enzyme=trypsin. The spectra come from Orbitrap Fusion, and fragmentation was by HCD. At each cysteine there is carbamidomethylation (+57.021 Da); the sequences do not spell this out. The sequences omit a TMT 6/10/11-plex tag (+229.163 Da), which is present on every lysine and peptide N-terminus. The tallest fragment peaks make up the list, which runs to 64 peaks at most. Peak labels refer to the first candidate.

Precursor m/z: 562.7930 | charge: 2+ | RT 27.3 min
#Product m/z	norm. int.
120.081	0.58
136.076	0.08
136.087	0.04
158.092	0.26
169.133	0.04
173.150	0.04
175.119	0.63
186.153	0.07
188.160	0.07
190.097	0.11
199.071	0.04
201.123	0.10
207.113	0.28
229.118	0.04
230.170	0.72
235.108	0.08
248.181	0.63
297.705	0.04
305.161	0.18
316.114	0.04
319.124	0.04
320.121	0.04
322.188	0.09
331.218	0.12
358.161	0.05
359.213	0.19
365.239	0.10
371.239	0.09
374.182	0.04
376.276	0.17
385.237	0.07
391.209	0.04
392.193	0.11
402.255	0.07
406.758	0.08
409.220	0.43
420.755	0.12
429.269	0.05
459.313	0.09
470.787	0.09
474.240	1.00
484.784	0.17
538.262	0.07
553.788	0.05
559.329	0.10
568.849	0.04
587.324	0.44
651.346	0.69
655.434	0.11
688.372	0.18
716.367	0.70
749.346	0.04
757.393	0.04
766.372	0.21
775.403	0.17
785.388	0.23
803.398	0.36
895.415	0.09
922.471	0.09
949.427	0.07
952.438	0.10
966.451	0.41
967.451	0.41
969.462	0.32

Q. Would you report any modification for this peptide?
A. No, none.

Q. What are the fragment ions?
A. y1 175.119 | y2 322.188 | y3 409.220 | y4 538.262 | y5 651.346 | y6 766.372 | b1 359.213 | b2 474.240 | b3 587.324 | b4 716.367 | b5 803.398 | y1-17 158.092 | y2-17 305.161 | y3-18 391.209 | y3-17 392.193 | y6-17 749.346 | b5-18 785.388 | a1 331.218 | a3 559.329 | a4 688.372 | a5 775.403 | precursor-18(2+) 553.788 | int DL-28 201.123 | int SF-28 207.113 | int DL 229.118 | int SF 235.108 | int DLE 358.161 | imm. F 120.081 | whole tag 230.170

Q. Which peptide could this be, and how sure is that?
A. EDLESFR [0.99]

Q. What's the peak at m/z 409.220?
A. The ion observed at m/z 409.220 is y3. It represents the last 3 residues (SFR), charge 1+.

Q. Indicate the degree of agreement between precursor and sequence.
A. The deviation from the calculated m/z of 562.7929 is +0.2 ppm.

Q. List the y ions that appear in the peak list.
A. y1, y2, y3, y4, y5 and y6.

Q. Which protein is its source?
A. Zinc finger protein 483 (Zfp483, A6KDV6), residues 43 to 49.